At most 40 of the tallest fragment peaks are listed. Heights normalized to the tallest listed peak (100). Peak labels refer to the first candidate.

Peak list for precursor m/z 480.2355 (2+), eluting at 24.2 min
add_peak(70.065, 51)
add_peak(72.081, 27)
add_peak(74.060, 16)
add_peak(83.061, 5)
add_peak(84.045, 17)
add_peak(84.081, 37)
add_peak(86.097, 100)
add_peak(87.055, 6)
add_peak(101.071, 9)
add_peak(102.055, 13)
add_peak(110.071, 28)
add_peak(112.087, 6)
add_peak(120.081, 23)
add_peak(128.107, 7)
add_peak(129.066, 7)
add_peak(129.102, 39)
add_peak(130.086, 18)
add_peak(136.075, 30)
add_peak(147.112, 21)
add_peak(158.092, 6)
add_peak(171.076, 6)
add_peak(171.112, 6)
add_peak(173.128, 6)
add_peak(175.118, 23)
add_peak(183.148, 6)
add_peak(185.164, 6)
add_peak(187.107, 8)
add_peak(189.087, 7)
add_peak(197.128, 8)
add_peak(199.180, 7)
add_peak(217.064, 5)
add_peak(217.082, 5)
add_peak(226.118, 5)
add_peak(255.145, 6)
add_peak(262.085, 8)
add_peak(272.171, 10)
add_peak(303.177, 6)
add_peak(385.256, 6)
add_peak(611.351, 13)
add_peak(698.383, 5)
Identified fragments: 175.118 y1+ +R; 272.171 y2+ +P; 385.256 y3+ +L; 611.351 y5+ +PE; 698.383 y6+ +S; 262.085 b2+ +M[Oxidation]N; 158.092 y1-NH3+; 255.145 y2-NH3+; 70.065 imm P; 84.045 imm E-H2O; 86.097 imm L/I; 87.055 imm N; 102.055 imm E; 112.087 imm R-NH3
Proposed sequence: M[Oxidation]NSPELPR (high)
Modified residues: oxidation on M1
Molecular formula: C39H66N12O14S
Calculated mass: 958.4542 Da
Mass error: +2.3 ppm
Explained intensity: 44%
Cleavages seen: 5 of 7
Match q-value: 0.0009
Precursor neutral mass: 958.456 Da

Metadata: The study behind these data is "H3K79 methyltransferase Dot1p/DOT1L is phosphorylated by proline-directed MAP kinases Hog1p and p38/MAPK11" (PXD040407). This one is from Saccharomyces cerevisiae. Peptides analysed by nano-LC-MS/MS with HCD on an Orbitrap (Q Exactive). Sample details: material: purified Dot1p protein (gel band). Digestion enzyme: trypsin. The mass spectrometer was Q Exactive HF.